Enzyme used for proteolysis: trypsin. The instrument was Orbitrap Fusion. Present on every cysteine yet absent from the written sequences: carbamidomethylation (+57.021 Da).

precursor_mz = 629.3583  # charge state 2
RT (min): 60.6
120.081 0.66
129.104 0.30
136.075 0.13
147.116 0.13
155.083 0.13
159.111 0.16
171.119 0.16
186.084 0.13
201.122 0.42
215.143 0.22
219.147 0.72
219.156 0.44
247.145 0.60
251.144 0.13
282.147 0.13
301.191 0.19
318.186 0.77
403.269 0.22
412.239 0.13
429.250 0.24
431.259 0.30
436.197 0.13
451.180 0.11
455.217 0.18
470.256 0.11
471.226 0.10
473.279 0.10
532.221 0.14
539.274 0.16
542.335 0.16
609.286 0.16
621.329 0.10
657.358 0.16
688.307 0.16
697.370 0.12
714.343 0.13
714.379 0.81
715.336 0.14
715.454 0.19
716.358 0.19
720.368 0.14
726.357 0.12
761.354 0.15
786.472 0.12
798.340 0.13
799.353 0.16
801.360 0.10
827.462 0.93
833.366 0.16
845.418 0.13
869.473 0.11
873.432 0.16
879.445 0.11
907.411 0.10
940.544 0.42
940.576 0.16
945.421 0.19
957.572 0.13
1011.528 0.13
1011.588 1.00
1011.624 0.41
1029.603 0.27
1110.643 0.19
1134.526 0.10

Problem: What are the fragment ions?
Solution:
301.191 y3
429.250 y4
542.335 y5
657.358 y6
714.379 y7
827.462 y8
940.544 y9
1011.588 y10
1110.643 y11
247.145 b2
318.186 b3
431.259 b4
129.104 y1-H2O
219.147 a2
403.269 a4
155.083 int(GP)
120.081 imm F

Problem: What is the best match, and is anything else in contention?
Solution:
#1 FVALLGDLQGPK - 99%